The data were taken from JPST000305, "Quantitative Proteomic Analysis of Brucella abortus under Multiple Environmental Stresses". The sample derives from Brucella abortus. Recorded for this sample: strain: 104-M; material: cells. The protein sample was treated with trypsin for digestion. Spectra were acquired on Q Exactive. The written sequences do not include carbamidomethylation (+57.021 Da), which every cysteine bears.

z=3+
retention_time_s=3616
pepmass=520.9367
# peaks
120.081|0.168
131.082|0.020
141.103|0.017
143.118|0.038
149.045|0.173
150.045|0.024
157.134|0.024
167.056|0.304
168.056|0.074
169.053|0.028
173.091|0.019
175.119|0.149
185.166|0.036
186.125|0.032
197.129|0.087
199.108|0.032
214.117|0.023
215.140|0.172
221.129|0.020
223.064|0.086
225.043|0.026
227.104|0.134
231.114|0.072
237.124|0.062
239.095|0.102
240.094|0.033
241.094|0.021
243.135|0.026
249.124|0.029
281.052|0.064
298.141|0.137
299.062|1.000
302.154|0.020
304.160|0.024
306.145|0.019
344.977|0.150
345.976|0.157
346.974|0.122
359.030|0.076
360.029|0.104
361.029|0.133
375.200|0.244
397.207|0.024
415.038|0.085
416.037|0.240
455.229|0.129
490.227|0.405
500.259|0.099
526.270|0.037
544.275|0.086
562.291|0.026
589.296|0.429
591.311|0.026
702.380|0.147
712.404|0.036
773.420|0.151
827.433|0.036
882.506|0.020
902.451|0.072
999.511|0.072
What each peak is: 175.119 y1; 304.160 y2; 375.200 y3; 490.227 y4; 589.296 y5; 702.380 y6; 773.420 y7; 902.451 y8; 999.511 y9; 500.259 y9 2+; 243.135 b2; 562.291 b5; 544.275 b5-H2O; 215.140 a2; 298.141 internal APE; 120.081 immonium F
Peptide: EIFTAPEALVDAER
Confidence: 99%
Modified residues: none | Intensity explained: 38% | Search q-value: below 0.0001 | Protein: Uncharacterized protein (BruAb1_1798, Q57B70) | Position in protein: 523-536